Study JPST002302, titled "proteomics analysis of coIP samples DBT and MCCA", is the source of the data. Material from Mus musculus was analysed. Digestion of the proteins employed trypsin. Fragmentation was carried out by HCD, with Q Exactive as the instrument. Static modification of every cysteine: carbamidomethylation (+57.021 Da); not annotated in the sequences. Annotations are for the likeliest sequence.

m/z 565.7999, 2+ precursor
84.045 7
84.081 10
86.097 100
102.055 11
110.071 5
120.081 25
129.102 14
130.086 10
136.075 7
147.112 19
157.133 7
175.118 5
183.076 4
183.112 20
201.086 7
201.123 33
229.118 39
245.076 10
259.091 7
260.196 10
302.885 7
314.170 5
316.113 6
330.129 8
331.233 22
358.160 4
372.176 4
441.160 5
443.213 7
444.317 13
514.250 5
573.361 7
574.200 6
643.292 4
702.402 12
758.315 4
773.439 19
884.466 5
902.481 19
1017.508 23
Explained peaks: 147.112 y1 | 260.196 y2 | 331.233 y3 | 444.317 y4 | 573.361 y5 | 702.402 y6 | 773.439 y7 | 902.481 y8 | 1017.508 y9 | 229.118 b2 | 358.160 b3 | 129.102 y1-H2O | 130.086 y1-NH3 | 884.466 y8-H2O | 201.123 a2 | 183.076 int(EA-H2O) | 201.086 int(EA) | 245.076 int(DE) | 259.091 int(EQ[Deamidated]) | 314.170 int(Q[Deamidated]LA) | 316.113 int(DEA) | 330.129 int(EAE) | 372.176 int(EQ[Deamidated]L) | 443.213 int(AEQ[Deamidated]L) | 84.045 E-H2O immonium | 84.081 K-NH3 immonium | 86.097 L/I immonium | 102.055 E immonium
Top candidate: LDEAEQ[Deamidated]LALK
ID confidence: about even, 50%
Next best: LDEAEQ[Deamidated]IALK - about even, 50%
Precursor neutral mass: 1129.585 Da